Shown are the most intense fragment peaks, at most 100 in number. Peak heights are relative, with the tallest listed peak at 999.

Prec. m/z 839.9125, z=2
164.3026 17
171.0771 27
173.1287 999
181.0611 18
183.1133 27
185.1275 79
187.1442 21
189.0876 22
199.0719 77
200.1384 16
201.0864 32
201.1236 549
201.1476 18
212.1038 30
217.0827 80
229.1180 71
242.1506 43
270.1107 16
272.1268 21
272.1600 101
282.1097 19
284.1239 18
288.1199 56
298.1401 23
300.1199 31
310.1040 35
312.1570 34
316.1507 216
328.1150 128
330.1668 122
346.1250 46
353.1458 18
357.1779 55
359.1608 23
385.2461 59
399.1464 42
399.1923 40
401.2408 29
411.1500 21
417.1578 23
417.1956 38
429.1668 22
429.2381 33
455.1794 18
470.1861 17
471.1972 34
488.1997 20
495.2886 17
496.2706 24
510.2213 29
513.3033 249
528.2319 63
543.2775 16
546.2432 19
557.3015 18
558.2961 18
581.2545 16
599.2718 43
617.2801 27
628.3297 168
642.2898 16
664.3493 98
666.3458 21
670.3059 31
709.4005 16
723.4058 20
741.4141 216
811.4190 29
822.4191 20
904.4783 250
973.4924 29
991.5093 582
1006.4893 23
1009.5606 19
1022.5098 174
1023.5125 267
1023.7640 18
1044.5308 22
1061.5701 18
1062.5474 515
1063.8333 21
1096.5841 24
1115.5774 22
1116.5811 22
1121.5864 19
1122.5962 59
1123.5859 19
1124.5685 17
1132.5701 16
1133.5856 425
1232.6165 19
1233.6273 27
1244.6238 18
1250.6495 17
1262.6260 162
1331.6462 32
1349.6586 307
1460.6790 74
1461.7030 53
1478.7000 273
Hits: {"TVESEAASYLDQISR(+10)": "99%"}
Calculated mass: 1677.8085 Da
Backbone bonds with an ion: 13 of 14
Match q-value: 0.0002
Protein match: Proteasome activator complex subunit 3 (PSME3, P61289)
Organism: Homo sapiens
Precursor neutral mass: 1677.810 Da
Order not shown by the fragments: T1-V2
Marked peaks: 185.1275: y1; 272.1600: y2; 385.2461: y3; 513.3033: y4; 628.3297: y5; 741.4141: y6; 904.4783: y7; 991.5093: y8; 1062.5474: y9; 1133.5856: y10; 1262.6260: y11; 1349.6586: y12; 1478.7000: y13; 201.1236: b2; 330.1668: b3; 417.1956: b4; 546.2432: b5; 617.2801: b6; 495.2886: y4-H2O; 723.4058: y6-H2O; 973.4924: y8-H2O; 1044.5308: y9-H2O; 1115.5774: y10-H2O; 558.2961: y10-H2O(2+); 1244.6238: y11-H2O; 1331.6462: y12-H2O; 1460.6790: y13-H2O; 183.1133: b2-H2O; 312.1570: b3-H2O; 399.1923: b4-H2O; 528.2319: b5-H2O; 599.2718: b6-H2O; 670.3059: b7-H2O; 173.1287: a2; 189.0876: int ES-CO; 199.0719: int ES-H2O; 201.0864: int EA; 217.0827: int ES; 229.1180: int VE; 242.1506: int QI; 270.1107: int SEA-H2O; 272.1268: int EAA; 288.1199: int SEA; 298.1401: int VES-H2O; 316.1507: int VES; 328.1150: int ESE-H2O; 346.1250: int ESE; 357.1779: int LDQ; 1116.5811: y10-H2O isotope

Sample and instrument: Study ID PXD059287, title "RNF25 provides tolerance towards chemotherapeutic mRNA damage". This one is from Homo sapiens. Sample conditions: strain: HAP1; material: cells; dose: 5 µM; time: 4 hours; extract: diGly (ubiquitin remnant) peptide enrichment. Proteins were cut into peptides with trypsin. Instrument: Q Exactive Plus, HCD.